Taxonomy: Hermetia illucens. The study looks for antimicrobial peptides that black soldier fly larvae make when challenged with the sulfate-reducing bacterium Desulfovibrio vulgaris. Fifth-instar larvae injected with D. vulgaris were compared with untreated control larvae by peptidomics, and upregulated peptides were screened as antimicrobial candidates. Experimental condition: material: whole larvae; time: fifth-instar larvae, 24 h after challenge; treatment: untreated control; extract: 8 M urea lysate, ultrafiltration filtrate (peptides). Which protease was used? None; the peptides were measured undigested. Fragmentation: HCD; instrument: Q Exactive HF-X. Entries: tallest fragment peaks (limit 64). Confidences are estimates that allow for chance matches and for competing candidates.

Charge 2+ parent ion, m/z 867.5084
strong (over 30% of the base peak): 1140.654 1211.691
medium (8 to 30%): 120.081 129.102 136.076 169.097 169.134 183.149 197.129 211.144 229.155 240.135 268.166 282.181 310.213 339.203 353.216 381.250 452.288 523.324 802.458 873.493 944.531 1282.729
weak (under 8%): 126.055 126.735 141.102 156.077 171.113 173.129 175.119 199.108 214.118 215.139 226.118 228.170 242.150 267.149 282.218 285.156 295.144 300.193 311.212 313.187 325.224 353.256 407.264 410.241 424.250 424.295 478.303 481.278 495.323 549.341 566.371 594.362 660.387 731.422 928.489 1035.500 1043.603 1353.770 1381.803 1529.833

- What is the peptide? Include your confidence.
  AAPLVAAPVAAAAPVFAAR
Confidence in the match: very high

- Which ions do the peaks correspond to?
  y12	1140.654
y13	1211.691
y14	1282.729
internal PL	211.144
internal PLV	310.213
b6	523.324
b5	452.288
internal APLV	381.250
b4	353.216
internal PL-CO	183.149
b3	240.135
F immonium	120.081
internal AP	169.097
internal PV-CO	169.134
internal PV	197.129
internal VAAP	339.203
internal APV	268.166
y9	873.493
y10	944.531
internal APL	282.181
y8	802.458
a4	325.224
y7	731.422
b7	594.362
internal PVAAAA	481.278
a5	424.295
y6	660.387
y15	1381.803
internal PVAAA	410.241
internal AAAA	285.156
internal VA	171.113
internal AP-CO	141.102
a7	566.371
internal AAA	214.118
internal PLVAAP	549.341
y1	175.119
internal VAAA	313.187
internal VAA	242.150
y11	1043.603